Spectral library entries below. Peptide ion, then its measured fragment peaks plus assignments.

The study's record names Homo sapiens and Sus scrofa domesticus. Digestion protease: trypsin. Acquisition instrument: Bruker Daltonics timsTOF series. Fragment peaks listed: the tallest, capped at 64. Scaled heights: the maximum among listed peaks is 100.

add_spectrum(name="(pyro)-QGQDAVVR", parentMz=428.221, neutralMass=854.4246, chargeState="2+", mz_values=[221.051, 234.083, 244.089, 252.561, 257.155, 274.185, 275.208, 284.087, 291.609, 297.117, 307.190, 310.098, 323.137, 324.136, 335.188, 338.217, 349.162, 351.164, 367.123, 368.188, 369.177, 373.256, 374.266, 393.140, 395.118, 395.132, 412.138, 412.156, 413.152, 414.148, 419.212, 420.149, 422.146, 437.173, 439.192, 442.274, 444.274, 444.291, 444.307, 445.281, 460.236, 466.159, 466.209, 483.181, 483.236, 497.284, 518.098, 519.221, 524.285, 536.250, 537.231, 541.312, 559.323, 569.304, 569.316, 593.256, 621.344, 645.222, 652.341, 653.347, 670.359, 670.426, 671.400, 686.371], intensity_values=[7.5, 4.9, 9.5, 3.6, 7.9, 14.9, 5.4, 3.3, 7.4, 30.5, 9.3, 7.7, 9.5, 3.5, 5.6, 6.4, 4.4, 4.9, 4.2, 3.3, 6.4, 65.8, 9.6, 10.1, 12.2, 11.2, 11.1, 13.0, 7.2, 2.1, 6.5, 19.0, 2.6, 4.4, 8.6, 3.6, 3.5, 26.5, 9.9, 3.6, 5.6, 10.1, 6.5, 14.4, 5.1, 4.3, 2.3, 18.6, 5.3, 15.7, 5.9, 14.9, 100.0, 3.6, 5.6, 3.2, 3.1, 4.4, 3.9, 4.3, 7.3, 5.6, 5.3, 4.1], ion=["", "", "internal QD", "", "", "y2", "", "", "", "b3", "", "", "", "", "y6-H2O(2+)", "", "", "", "", "", "", "y3", "", "", "b4-NH3", "", "", "", "", "", "prec-H2O(2+)", "", "", "", "", "", "", "y4", "", "", "", "b5-NH3", "", "b5", "", "", "", "", "", "", "", "y5-H2O", "y5", "", "", "", "", "", "", "", "y6-NH3", "", "", ""])
Assignment confidence: 95%